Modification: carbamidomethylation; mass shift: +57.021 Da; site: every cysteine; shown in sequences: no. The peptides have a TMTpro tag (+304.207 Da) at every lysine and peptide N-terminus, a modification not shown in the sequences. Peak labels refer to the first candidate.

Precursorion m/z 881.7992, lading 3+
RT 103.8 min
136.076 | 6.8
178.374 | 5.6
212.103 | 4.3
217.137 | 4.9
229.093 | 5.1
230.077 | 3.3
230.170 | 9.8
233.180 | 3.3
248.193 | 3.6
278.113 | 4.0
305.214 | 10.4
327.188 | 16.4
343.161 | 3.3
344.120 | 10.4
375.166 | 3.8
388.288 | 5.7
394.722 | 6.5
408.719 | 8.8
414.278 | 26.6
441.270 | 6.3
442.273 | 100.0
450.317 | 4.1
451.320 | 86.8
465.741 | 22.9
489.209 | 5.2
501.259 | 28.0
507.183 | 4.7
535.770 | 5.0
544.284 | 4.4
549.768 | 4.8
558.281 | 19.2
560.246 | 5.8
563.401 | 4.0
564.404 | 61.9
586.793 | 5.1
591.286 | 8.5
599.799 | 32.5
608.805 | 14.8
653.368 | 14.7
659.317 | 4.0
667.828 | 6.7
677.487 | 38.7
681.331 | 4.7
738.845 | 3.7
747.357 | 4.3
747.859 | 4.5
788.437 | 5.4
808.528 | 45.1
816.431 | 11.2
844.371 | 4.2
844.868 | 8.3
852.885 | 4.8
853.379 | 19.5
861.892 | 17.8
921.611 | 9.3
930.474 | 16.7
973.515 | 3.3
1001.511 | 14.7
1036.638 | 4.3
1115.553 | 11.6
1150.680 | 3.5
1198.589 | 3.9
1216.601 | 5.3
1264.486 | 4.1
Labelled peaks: 451.320 y1; 564.404 y2; 677.487 y3; 808.528 y4; 921.611 y5; 1036.638 y6; 1150.680 y7; 442.273 b1; 653.368 b3; 327.188 b3(2+); 816.431 b4; 408.719 b4(2+); 930.474 b5; 465.741 b5(2+); 1001.511 b6; 501.259 b6(2+); 1115.553 b7; 558.281 b7(2+); 1216.601 b8; 608.805 b8(2+); 747.357 b10(2+); 861.892 b12(2+); 549.768 b7-17(2+); 1198.589 b8-18; 599.799 b8-18(2+); 681.331 b9-18(2+); 738.845 b10-17(2+); 852.885 b12-18(2+); 853.379 b12-17(2+); 414.278 a1; 788.437 a4; 973.515 a6; 212.103 internal PN; 229.093 internal NN; 230.077 internal ND; 278.113 internal NY; 343.161 internal NDI; 344.120 internal NND; 375.166 internal PNY; 489.209 internal PNYN; 507.183 internal YNND; 560.246 internal PNYNA; 136.076 imm(Y); 305.214 whole tag; 747.859 b10(2+)+i
Best hit: HPNYNANTYNNDIMLIK (confidence 0.99)
Modified residues: only the fixed ones; Theoretical neutral mass: 2642.3772 Da; Explained intensity: 88%; Bonds covered: 14 of 16; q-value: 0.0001; Source protein: trypsin (Prss3b, Q9CPN9); Measured neutral mass: 2642.376 Da; Residues whose order the peaks leave open: P2-N3, Y9-N10

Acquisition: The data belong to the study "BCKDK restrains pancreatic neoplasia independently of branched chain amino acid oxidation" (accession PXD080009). Sample species: Mus musculus. The sample: material: pancreas tissue; extract: phosphopeptide enrichment (Fe-NTA). Proteolysis: trypsin. Acquisition details: instrument Orbitrap Fusion Lumos, fragmentation HCD.